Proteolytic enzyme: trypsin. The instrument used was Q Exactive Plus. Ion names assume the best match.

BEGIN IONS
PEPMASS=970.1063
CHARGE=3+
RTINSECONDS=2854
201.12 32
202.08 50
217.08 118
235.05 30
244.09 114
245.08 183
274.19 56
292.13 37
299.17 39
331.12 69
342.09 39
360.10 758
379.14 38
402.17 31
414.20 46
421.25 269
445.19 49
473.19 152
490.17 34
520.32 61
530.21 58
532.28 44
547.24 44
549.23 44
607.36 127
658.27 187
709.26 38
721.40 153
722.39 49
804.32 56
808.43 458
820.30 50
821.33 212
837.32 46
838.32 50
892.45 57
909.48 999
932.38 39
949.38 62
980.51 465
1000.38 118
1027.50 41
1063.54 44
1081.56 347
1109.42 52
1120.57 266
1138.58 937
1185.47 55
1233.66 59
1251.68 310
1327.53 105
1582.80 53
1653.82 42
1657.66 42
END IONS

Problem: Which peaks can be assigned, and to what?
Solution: 274.19 -> y2 +VR, 421.25 -> y3 +F, 520.32 -> y4 +V, 607.36 -> y5 +S, 721.40 -> y6 +N, 808.43 -> y7 +S, 909.48 -> y8 +T, 980.51 -> y9 +A, 1081.56 -> y10 +T, 1138.58 -> y11 +G, 1251.68 -> y12 +L, 245.08 -> b2 +DE, 360.10 -> b3 +D, 473.19 -> b4 +L, 530.21 -> b5 +G, 658.27 -> b6 +Q, 821.33 -> b7 +Y, 949.38 -> b8 +Q, 1109.42 -> b9 +C[Carbamidomethyl], 1327.53 -> b11 +FA, 1657.66 -> b14 +SNE, 892.45 -> y8-NH3, 1063.54 -> y10-H2O, 532.28 -> y10-H2O++, 1120.57 -> y11-H2O, 1233.66 -> y12-H2O, 342.09 -> b3-H2O, 217.08 -> a2, 445.19 -> a4, 202.08 -> internal SN, 244.09 -> internal NE, 292.13 -> internal QY, 299.17 -> internal LGQ, 331.12 -> internal SNE, 379.14 -> internal C[Carbamidomethyl]FA, 414.20 -> internal DLGQ

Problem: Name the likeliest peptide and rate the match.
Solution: DEDLGQYQC[Carbamidomethyl]FASNELGTATSNSVFVR, confident, 99%